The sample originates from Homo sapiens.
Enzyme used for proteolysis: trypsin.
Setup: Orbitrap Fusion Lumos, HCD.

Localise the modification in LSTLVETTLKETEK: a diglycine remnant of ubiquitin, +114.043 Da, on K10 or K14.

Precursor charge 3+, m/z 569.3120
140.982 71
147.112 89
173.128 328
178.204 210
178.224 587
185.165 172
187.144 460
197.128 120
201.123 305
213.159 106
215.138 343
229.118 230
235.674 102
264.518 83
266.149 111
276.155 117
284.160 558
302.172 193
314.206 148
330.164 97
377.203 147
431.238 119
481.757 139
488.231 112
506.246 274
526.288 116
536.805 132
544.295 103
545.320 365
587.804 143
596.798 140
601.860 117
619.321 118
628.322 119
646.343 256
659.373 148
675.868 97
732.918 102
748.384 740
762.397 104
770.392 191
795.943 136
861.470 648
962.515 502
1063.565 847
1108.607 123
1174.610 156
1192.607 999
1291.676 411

Site: K10. Peptide: LSTLVETTLK[+114.0429]ETEK. Putting the modification on K10 matches y2 at 276.155, y3 at 377.203 and y4 at 506.246; putting it on K14 does not.

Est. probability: 99%
Assignments: 1192.607 y9, 1063.565 y8, 748.384 y5, 861.470 y6, 284.160 b3-H2O, 962.515 y7, 187.144 int(TL-CO), 1291.676 y10, 215.138 int(TL), 173.128 a2, 201.123 b2, 506.246 y4, 646.343 y10++, 229.118 int(VE), 302.172 b3, 185.165 int(LV-CO), 314.206 int(TLV), 377.203 y3, 587.804 y9-H2O++, 481.757 y7++, 197.128 int(TL-H2O), 431.238 y6++, 276.155 y2, 488.231 y4-H2O, 213.159 int(LV), 330.164 int(VET), 147.112 y1